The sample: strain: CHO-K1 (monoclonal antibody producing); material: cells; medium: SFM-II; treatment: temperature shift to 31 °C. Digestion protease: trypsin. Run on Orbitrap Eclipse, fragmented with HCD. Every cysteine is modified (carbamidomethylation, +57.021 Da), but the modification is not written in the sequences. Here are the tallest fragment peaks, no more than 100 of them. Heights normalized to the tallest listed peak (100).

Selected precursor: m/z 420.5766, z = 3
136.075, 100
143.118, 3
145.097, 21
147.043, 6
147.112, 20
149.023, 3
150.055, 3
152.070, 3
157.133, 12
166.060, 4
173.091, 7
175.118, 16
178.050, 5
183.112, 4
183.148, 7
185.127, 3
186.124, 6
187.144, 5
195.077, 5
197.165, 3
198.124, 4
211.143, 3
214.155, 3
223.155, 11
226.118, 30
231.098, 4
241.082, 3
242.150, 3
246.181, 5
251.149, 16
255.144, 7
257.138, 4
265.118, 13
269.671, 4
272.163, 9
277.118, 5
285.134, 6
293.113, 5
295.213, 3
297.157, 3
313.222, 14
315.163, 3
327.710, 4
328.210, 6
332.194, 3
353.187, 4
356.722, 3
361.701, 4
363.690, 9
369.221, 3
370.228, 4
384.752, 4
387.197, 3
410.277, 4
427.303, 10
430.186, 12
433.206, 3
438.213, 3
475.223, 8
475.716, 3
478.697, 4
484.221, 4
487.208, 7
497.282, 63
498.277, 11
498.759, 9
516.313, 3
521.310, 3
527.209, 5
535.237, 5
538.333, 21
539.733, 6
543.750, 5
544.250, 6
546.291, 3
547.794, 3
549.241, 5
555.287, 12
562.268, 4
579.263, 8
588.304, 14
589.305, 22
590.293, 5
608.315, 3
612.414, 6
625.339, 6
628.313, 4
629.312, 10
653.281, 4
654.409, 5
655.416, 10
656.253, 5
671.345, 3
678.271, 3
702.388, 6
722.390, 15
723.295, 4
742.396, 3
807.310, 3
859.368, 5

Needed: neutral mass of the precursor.
Result 1258.708 Da; calc: (m/z − 1.00728) × 3.

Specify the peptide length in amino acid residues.
11 residues in total.

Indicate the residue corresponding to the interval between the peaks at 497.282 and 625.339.
Delta = 128.057; match: glutamine (Q) (residue mass 128.059).

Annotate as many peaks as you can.
175.118: y1
183.112: b2-NH3
255.144: y2-NH3
269.671: b5^2
295.213: b3-H2O
313.222: b3
353.187: y6-NH3^2
361.701: y6^2
410.277: b4
497.282: y4
521.310: b5-NH3
538.333: b5
608.315: y5-NH3
625.339: y5
722.390: y6

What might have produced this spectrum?
KALPQPQPQPR [99%]

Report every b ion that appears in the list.
b3, b4 and b5.

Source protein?
2-aminoethanethiol dioxygenase (A0A8C2LD26), residues 60 to 70.

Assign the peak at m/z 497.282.
Ion y4 is the peak at m/z 497.282: the last 4 residues (PQPR), charge 1+.